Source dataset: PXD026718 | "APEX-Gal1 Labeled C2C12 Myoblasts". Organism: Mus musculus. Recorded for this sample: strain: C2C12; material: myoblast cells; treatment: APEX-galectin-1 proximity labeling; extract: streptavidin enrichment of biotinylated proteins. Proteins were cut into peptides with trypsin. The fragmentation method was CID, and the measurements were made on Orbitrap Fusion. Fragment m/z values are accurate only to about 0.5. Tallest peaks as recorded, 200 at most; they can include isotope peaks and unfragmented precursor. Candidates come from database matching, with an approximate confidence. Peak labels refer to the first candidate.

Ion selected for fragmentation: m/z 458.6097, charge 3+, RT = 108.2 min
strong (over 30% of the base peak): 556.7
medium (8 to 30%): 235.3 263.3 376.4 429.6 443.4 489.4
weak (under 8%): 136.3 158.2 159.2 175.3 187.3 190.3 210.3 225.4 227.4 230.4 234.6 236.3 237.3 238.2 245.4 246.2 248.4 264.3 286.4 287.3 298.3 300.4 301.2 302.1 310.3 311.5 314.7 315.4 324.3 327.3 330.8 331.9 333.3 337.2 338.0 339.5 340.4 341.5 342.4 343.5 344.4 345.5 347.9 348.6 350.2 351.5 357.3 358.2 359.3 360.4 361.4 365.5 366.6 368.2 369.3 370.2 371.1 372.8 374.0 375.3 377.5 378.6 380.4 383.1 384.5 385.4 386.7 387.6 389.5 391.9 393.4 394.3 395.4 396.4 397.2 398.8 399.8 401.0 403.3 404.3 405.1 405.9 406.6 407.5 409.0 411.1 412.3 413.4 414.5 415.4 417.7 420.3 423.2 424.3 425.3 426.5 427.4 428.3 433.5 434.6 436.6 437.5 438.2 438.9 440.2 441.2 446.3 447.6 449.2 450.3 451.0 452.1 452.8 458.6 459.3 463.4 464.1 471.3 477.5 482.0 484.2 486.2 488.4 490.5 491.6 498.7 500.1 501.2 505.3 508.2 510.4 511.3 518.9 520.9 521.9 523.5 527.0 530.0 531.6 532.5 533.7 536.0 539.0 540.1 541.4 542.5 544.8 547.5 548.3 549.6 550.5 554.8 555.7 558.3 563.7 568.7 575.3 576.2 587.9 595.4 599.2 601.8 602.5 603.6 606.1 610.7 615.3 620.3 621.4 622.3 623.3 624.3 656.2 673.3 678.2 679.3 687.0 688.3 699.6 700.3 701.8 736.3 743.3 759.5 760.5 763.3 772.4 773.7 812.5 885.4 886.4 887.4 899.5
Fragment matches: [(376.4, "y1 +K[TMT6plex]"), (489.4, "y2 +L"), (245.4, "y2^2"), (602.5, "y3 +I"), (556.7, "y7^2"), (606.1, "y8^2 +V"), (263.3, "b2 +YV"), (449.2, "b3 +W"), (772.4, "b6 +SHV"), (386.7, "b6^2"), (443.4, "b7^2 +I"), (500.1, "b8^2 +L"), (235.3, "a2"), (377.5, "y1+i"), (450.3, "b3+i"), (490.5, "y2+i")]
Top hit: YVWSHVILK[TMT6plex]
Confidence in the match: near certain, 99%
Chemical formula: C65[13C]4H105N14[15N]O14; Intensity explained: 62%; Bonds covered: 6 of 8; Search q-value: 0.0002